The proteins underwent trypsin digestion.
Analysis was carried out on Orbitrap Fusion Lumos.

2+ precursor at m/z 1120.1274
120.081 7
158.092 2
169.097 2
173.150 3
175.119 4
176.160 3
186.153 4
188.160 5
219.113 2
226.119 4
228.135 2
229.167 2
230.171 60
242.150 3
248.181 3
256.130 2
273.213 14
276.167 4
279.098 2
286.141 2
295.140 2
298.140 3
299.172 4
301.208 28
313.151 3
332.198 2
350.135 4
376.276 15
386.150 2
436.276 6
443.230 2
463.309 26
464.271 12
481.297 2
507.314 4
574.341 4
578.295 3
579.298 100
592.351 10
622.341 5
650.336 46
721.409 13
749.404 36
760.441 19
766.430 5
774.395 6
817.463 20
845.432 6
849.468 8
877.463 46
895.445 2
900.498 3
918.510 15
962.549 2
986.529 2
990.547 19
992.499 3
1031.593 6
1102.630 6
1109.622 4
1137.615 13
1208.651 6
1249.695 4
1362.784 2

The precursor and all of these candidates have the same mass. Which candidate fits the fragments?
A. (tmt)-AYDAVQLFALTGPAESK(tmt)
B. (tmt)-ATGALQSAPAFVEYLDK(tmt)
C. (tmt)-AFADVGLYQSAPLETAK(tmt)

(tmt)-AYDAVQLFALTGPAESK(tmt) (A).

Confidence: confident, 99%
Peak identities: 120.081 F immonium, 169.097 int(PA), 219.113 int(FA), 226.119 int(GPA), 228.135 int(VQ), 230.171 intact tag, 242.150 int(QL), 256.130 int(TGP), 273.213 a1, 279.098 int(YD), 286.141 int(DAV), 298.140 int(PAE), 299.172 int(AVQ), 301.208 b1, 332.198 int(LFA), 350.135 int(YDA), 376.276 y1, 436.276 a2, 463.309 y2, 464.271 b2, 574.341 y3-18, 579.298 b3, 592.351 y3, 622.341 a4, 650.336 b4, 721.409 a5, 749.404 b5, 760.441 y5, 817.463 y6, 849.468 a6, 877.463 b6, 900.498 y7-18, 918.510 y7, 962.549 a7, 990.547 b7, 1031.593 y8, 1102.630 y9, 1109.622 a8, 1137.615 b8, 1208.651 b9, 1249.695 y10, 1362.784 y11